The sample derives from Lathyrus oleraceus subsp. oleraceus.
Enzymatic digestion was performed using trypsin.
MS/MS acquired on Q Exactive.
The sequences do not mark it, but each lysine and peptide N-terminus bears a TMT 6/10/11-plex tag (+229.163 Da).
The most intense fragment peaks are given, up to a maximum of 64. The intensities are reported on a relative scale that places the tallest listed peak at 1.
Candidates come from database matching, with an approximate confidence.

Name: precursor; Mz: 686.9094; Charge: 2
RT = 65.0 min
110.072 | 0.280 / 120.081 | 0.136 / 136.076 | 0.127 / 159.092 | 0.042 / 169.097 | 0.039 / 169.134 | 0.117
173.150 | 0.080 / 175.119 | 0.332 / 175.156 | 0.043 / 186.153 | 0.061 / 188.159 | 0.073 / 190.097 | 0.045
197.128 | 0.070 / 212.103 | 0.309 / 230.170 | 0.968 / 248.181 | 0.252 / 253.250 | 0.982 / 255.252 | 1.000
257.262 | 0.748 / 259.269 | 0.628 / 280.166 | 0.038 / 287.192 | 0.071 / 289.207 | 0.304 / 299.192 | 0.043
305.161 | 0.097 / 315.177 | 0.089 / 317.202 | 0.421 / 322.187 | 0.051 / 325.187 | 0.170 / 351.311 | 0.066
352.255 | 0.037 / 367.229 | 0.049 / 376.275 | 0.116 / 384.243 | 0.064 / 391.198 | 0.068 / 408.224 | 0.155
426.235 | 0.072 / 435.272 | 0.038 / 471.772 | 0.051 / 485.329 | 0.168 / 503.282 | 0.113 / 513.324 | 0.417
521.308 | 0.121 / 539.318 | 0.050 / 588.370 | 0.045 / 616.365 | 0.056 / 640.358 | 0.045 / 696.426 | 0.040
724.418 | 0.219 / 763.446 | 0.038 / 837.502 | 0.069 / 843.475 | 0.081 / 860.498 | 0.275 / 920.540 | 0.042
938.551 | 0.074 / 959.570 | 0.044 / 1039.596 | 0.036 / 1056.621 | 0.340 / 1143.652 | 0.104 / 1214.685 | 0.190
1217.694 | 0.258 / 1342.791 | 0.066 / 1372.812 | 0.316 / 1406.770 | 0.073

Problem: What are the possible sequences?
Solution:
  SPVPNLTLFR 99%

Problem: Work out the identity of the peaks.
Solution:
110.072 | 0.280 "unknown" / 120.081 | 0.136 "imm(F)" / 136.076 | 0.127 "unknown" / 159.092 | 0.042 "unknown" / 169.097 | 0.039 "unknown" / 169.134 | 0.117 "unknown"
173.150 | 0.080 "unknown" / 175.119 | 0.332 "y1" / 175.156 | 0.043 "unknown" / 186.153 | 0.061 "unknown" / 188.159 | 0.073 "unknown" / 190.097 | 0.045 "unknown"
197.128 | 0.070 "unknown" / 212.103 | 0.309 "unknown" / 230.170 | 0.968 "tag ion" / 248.181 | 0.252 "unknown" / 253.250 | 0.982 "unknown" / 255.252 | 1.000 "unknown"
257.262 | 0.748 "unknown" / 259.269 | 0.628 "unknown" / 280.166 | 0.038 "unknown" / 287.192 | 0.071 "unknown" / 289.207 | 0.304 "a1" / 299.192 | 0.043 "unknown"
305.161 | 0.097 "y2-NH3" / 315.177 | 0.089 "unknown" / 317.202 | 0.421 "b1" / 322.187 | 0.051 "y2" / 325.187 | 0.170 "PNL internal" / 351.311 | 0.066 "unknown"
352.255 | 0.037 "unknown" / 367.229 | 0.049 "unknown" / 376.275 | 0.116 "unknown" / 384.243 | 0.064 "unknown" / 391.198 | 0.068 "unknown" / 408.224 | 0.155 "PVPN internal"
426.235 | 0.072 "PNLT internal" / 435.272 | 0.038 "y3" / 471.772 | 0.051 "y8-NH3++" / 485.329 | 0.168 "a3" / 503.282 | 0.113 "unknown" / 513.324 | 0.417 "b3"
521.308 | 0.121 "PVPNL internal" / 539.318 | 0.050 "PNLTL internal" / 588.370 | 0.045 "unknown" / 616.365 | 0.056 "unknown" / 640.358 | 0.045 "unknown" / 696.426 | 0.040 "a5"
724.418 | 0.219 "b5" / 763.446 | 0.038 "y6" / 837.502 | 0.069 "b6" / 843.475 | 0.081 "y7-NH3" / 860.498 | 0.275 "y7" / 920.540 | 0.042 "b7-H2O"
938.551 | 0.074 "b7" / 959.570 | 0.044 "y8" / 1039.596 | 0.036 "y9-NH3" / 1056.621 | 0.340 "y9" / 1143.652 | 0.104 "unknown" / 1214.685 | 0.190 "unknown"
1217.694 | 0.258 "unknown" / 1342.791 | 0.066 "unknown" / 1372.812 | 0.316 "p" / 1406.770 | 0.073 "unknown"

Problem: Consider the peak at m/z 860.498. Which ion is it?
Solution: The peak at m/z 860.498 belongs to y7, i.e. the last 7 residues (PNLTLFR), charge 1+.

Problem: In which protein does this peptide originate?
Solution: DPP6 N-terminal domain-like protein (KIW84_052592, A0A9D4WS58, Pisum sativum), residues 395 to 404.